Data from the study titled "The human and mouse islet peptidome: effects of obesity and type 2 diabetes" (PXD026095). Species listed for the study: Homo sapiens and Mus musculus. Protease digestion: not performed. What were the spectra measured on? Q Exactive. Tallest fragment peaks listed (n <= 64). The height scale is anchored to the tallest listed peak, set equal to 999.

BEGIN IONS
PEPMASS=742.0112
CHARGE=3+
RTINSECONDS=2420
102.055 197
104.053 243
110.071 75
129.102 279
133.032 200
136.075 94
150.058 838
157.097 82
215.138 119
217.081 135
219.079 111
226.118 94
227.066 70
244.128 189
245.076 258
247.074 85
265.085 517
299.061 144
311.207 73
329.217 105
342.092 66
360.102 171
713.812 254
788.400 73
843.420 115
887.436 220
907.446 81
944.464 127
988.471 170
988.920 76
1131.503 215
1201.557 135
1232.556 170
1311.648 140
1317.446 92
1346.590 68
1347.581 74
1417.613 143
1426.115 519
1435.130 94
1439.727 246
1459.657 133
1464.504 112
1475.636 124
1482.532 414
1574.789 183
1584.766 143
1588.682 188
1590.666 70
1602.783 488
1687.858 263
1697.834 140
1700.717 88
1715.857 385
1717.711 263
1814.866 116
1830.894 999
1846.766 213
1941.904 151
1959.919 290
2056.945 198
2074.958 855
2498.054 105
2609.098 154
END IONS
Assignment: VGSLKNEDTPNRQYLDEDM - 0.99
Modifications: none
Calculated mass: 2223.0114 Da
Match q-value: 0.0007
From protein: Secretogranin-2 (Scg2, Q03517)
Residues: 571-589
Protein's organism: Mus musculus
Interpreted peaks: 1830.89 [b_16]; 2074.96 [b_18]; 150.06 [y_1]; 265.09 [y_2]; 1602.78 [b_14]; 1715.86 [b_15]; 1959.92 [b_17]; 129.10 [a_2]; 245.08 [internal ED]; 1439.73 [b_13]; 104.05 [M immonium]; 2056.95 [b_18-H2O]; 102.06 [E immonium]; 244.13 [b_3]; 1574.79 [a_14]; 360.10 [internal DED]; 1584.77 [b_14-H2O]; 1311.65 [b_12]; 217.08 [internal DT]; 944.46 [b_9]; 843.42 [b_8]; 329.22 [internal SLK]; 136.08 [Y immonium]; 226.12 [b_3-H2O]; 247.07 [y_2-H2O]; 157.10 [b_2]; 907.45 [b_16-NH3²⁺]; 311.21 [internal SLK-H2O]; 227.07 [internal ED-H2O]; 342.09 [internal DED-H2O]